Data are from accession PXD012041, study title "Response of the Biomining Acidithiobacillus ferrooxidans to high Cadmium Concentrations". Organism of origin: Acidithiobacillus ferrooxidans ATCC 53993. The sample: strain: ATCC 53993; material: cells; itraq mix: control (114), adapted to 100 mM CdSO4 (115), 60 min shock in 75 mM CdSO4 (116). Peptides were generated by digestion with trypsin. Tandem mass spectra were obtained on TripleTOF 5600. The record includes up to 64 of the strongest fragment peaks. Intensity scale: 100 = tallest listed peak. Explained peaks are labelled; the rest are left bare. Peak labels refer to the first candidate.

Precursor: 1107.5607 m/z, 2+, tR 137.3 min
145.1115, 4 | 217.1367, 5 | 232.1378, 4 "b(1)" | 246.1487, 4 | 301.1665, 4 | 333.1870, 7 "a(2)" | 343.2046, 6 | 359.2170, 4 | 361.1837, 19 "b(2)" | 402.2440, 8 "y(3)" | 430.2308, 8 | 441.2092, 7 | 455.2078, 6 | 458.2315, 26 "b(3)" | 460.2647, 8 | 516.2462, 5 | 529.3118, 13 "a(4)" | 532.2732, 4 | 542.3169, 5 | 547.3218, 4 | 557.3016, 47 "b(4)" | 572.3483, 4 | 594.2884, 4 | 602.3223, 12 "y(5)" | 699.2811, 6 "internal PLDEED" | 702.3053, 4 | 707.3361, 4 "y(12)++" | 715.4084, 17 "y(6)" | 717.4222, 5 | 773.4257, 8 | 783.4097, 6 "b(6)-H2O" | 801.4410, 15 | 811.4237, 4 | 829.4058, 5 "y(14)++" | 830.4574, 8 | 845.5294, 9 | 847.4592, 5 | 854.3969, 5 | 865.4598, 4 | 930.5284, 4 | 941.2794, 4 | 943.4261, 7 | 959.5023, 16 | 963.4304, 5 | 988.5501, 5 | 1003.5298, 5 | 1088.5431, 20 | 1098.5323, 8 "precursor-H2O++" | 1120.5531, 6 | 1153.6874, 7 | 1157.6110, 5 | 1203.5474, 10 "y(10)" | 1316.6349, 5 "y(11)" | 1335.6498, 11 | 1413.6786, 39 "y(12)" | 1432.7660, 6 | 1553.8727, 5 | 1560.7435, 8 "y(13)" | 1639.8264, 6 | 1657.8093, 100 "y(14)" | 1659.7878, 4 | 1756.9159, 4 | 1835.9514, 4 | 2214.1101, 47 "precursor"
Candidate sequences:
- (itraq4)-SEPVPFPLDEEDIAENLR (prob. 99%)
PTMs: an iTRAQ 4-plex tag on the N-terminus
Elemental formula: C95[13C]3H152N23[15N]O34
Mass error: +4.3 ppm
Bond coverage: 11 of 17
Organism: Acidithiobacillus ferrooxidans